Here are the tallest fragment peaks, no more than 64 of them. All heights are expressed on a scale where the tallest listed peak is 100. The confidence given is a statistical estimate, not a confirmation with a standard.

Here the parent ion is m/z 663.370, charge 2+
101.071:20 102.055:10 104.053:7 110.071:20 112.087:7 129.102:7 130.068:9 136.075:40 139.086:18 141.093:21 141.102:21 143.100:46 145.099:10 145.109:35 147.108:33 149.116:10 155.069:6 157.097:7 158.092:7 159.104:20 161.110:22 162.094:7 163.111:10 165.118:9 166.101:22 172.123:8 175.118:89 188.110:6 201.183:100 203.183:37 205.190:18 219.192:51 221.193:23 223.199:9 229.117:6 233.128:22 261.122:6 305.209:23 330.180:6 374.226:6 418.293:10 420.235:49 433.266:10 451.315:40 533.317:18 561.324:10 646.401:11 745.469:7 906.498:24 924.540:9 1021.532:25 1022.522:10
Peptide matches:
#1 [iTRAQ8plex]-DILVQYDR (highly likely)
From protein: Small ribosomal subunit protein uS9 (RpS16, Q9W237)
Location: 112-119
Species: Drosophila melanogaster
Identified fragments:
| m/z | ion |
|---|---|
| 175.118 | y1 |
| 420.235 | b1 |
| 136.075 | immonium Y |
| 906.498 | y7 |
| 305.209 | whole tag |
| 101.071 | immonium Q |
| 533.317 | b2 |
| 646.401 | b3 |
| 745.469 | b4 |
| 112.087 | immonium R-NH3 |
| 158.092 | y1-NH3 |

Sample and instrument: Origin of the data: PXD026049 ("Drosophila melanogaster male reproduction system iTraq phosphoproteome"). Organism: Drosophila melanogaster. The sample: material: male reproductive system (testis, accessory gland, ejaculatory duct, ejaculatory bulb); extract: TiO2 phosphopeptide enrichment; mixed conditions: Wolbachia wMel-infected and uninfected males, 3 replicates each. The proteins had been digested by trypsin. Note that the data were acquired on Q Exactive HF with HCD fragmentation.